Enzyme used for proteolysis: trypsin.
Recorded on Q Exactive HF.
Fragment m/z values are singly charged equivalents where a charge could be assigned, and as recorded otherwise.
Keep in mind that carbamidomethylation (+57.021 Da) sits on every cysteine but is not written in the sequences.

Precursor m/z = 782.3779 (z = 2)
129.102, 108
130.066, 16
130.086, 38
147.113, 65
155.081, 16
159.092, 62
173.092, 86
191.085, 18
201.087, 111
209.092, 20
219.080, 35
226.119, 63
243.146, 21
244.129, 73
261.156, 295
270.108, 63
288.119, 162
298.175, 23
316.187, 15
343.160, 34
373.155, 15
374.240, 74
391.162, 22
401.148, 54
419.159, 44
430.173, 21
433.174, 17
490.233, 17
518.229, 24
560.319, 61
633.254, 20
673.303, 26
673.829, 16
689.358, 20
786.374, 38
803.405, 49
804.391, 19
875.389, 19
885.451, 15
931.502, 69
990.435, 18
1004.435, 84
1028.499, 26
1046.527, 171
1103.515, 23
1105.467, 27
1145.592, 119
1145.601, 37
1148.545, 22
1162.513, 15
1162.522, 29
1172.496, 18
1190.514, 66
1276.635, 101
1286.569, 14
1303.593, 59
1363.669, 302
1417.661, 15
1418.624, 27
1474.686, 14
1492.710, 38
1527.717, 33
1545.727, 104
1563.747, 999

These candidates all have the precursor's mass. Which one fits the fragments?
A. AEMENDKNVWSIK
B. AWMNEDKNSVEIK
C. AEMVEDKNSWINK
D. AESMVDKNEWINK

Candidate D, AESMVDKNEWINK. Matches among the b and y ions: 5 for A, 4 for B, 11 for C and 21 for D.

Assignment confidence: 0.99
Labelled peaks:
1563.747 → parent
1363.669 → y11
261.156 → y2
1046.527 → y8
288.119 → b3
1145.592 → y9
201.087 → b2
129.102 → y1-18
1276.635 → y10
173.092 → a2
1004.435 → b9
374.240 → y3
244.129 → y2-17
931.502 → y7
1190.514 → b10
147.113 → y1
270.108 → b3-18
159.092 → Imm-W
560.319 → y4
1303.593 → b11
401.148 → b4-18
803.405 → y6
419.159 → b4
130.086 → y1-17
1492.710 → y12
786.374 → y6-17
219.080 → SM internal
1162.522 → a10
518.229 → b5
391.162 → a4
243.146 → y2-18
430.173 → NEW internal
633.254 → b6
689.358 → y5
875.389 → b8
191.085 → SM-28 internal
1172.496 → b10-18
433.174 → SMVD internal
490.233 → a5
673.829 → y11-17^2
1474.686 → y12-18
1286.569 → b11-17